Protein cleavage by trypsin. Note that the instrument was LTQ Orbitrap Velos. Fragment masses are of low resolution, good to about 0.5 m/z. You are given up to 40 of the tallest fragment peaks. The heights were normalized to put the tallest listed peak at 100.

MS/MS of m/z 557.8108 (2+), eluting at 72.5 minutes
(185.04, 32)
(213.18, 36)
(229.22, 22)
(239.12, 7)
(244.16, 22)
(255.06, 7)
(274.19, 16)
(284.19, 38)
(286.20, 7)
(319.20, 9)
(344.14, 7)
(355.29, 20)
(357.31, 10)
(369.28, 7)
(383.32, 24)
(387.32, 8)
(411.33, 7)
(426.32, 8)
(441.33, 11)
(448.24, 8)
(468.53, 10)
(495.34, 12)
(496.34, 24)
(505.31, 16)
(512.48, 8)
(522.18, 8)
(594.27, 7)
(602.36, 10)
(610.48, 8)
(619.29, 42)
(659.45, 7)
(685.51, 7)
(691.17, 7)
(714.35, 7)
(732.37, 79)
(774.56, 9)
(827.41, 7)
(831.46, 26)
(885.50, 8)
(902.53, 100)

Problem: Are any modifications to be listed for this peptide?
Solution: No, none.

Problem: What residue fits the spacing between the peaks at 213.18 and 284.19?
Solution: A difference of 71.01 is observed; it matches alanine (A), residue mass 71.04.

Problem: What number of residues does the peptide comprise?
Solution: The peptide is 11 residues long.

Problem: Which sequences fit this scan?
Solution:
#1 VIAVLNGEDGK | 0.99

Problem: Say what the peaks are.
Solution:
- 185.04: a2
- 213.18: b2
- 244.16: y5-H2O^2
- 284.19: b3
- 319.20: y3
- 355.29: a4
- 383.32: b4
- 448.24: y4
- 496.34: b5
- 505.31: y5
- 602.36: y6-NH3
- 610.48: b6
- 619.29: y6
- 714.35: y7-H2O
- 732.37: y7
- 831.46: y8
- 885.50: y9-NH3
- 902.53: y9

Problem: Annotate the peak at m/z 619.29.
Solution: The peak at m/z 619.29 comes from y6, that is, the last 6 residues (NGEDGK), charge 1+.

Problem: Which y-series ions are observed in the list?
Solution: y3, y4, y5, y6, y7, y8 and y9.

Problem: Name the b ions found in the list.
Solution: b2, b3, b4, b5 and b6.

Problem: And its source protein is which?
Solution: Alba family protein (CGC20_21265, A0A3S7X842), residues 45 to 55.